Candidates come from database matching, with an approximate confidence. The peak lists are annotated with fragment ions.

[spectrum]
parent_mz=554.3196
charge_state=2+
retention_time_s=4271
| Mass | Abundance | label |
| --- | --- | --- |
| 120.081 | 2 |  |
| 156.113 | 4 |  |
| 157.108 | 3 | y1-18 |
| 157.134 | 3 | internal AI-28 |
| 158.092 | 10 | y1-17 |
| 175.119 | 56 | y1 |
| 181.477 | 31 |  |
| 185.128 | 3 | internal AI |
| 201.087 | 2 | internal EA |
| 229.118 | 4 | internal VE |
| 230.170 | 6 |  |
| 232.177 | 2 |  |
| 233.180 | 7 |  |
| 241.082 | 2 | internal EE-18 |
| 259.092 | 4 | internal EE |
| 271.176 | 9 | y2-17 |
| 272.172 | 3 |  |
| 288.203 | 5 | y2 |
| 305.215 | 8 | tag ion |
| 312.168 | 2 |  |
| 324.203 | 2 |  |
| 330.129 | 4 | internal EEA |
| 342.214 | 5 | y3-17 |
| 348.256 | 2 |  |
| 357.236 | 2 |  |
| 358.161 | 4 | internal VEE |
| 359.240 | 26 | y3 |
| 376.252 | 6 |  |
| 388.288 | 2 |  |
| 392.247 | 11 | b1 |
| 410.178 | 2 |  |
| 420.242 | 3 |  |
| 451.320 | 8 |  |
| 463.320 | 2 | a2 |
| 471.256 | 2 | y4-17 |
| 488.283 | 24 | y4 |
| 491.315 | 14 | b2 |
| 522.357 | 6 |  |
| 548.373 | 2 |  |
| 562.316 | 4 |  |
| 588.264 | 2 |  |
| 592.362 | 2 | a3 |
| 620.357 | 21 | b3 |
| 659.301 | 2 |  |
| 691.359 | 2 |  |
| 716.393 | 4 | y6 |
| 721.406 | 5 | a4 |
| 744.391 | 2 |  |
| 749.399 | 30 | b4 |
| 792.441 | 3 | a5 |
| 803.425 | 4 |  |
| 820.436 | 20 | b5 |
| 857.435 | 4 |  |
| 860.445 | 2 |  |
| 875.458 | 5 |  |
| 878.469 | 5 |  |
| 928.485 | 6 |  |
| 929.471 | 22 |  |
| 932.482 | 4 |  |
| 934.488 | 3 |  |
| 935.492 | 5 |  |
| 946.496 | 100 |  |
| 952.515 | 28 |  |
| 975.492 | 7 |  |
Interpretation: [TMTpro]-SVEEAIR
Confidence: 90%
Next best: [TMTpro]-SVEEALR [5%]
These differ only by I and L, which have the same mass.
PTMs: a TMTpro tag on the N-terminus; Elemental formula: C41[13C]7H83N11[15N]2O16; Precursor mass error: -0.9 ppm; Share of listed intensity explained: 49%; Bond coverage: 6 of 6; Stretches of unproven order: none

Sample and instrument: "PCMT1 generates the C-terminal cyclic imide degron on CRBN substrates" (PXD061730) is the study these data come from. The study's record names Homo sapiens and Mus musculus. The study tests whether the enzyme PCMT1 forms the C-terminal cyclic imide degron recognised by cereblon (CRBN), and how PCMT1 and CRBN regulate substrates such as GLUL and PPA1. The deposited runs are high-pH fractions of one TMT-multiplexed proteome of hippocampus from wild-type and Crbn knockout mice, with 4 mice per genotype. Experimental condition: run type: fraction series; material: hippocampus; tmt channels: wild type and Crbn knockout mice (4 each); fraction: 14. The protease used was trypsin. Run on Orbitrap Eclipse, fragmented with HCD.